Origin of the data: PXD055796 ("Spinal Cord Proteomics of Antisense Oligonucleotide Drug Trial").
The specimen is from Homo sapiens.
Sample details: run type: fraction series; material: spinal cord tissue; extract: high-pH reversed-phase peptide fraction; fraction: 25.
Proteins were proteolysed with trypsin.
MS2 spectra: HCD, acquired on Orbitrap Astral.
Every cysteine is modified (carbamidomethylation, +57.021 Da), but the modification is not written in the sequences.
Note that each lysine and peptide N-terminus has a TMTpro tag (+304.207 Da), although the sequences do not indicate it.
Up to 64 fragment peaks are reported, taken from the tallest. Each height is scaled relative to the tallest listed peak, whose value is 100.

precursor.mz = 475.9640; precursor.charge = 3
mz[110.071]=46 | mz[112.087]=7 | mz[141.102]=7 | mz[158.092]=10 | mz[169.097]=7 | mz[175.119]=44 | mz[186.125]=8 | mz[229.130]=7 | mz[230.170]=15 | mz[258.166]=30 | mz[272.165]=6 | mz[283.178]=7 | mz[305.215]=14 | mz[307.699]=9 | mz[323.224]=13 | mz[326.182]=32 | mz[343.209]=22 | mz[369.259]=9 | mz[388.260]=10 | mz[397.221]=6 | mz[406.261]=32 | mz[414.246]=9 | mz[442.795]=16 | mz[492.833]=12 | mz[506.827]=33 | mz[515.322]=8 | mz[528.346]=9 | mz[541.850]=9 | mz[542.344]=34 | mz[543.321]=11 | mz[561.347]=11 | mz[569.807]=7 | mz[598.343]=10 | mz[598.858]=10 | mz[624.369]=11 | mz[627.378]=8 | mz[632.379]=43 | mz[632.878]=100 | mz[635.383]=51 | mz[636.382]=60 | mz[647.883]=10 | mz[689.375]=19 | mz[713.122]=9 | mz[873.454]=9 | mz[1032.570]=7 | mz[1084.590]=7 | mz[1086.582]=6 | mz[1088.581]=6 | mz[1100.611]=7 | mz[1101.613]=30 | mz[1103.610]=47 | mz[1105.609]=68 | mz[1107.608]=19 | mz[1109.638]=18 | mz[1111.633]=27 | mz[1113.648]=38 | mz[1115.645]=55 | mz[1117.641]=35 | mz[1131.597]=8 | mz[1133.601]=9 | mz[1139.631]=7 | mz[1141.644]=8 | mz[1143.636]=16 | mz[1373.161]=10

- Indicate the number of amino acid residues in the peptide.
  7 residues in total.

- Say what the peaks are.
  175.119 → y1 +R
343.209 → y3 +PA
414.246 → y4 +A
689.375 → y6 +FQ
369.259 → b1++ +K
442.795 → b2++ +F
506.827 → b3++ +Q
542.344 → b4++ +A
158.092 → y1-NH3
229.130 → y2-NH3
326.182 → y3-NH3
397.221 → y4-NH3
112.087 → imm R-NH3
305.215 → whole tag

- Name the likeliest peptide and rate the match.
  KFQAPAR
Certainty: high

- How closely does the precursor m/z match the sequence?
  A theoretical m/z of 475.9656 puts the error at -3.3 ppm.

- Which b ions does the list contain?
  b1, b2, b3 and b4.

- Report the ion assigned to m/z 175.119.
  The peak at m/z 175.119 is y1: the last residue (R), charge 1+.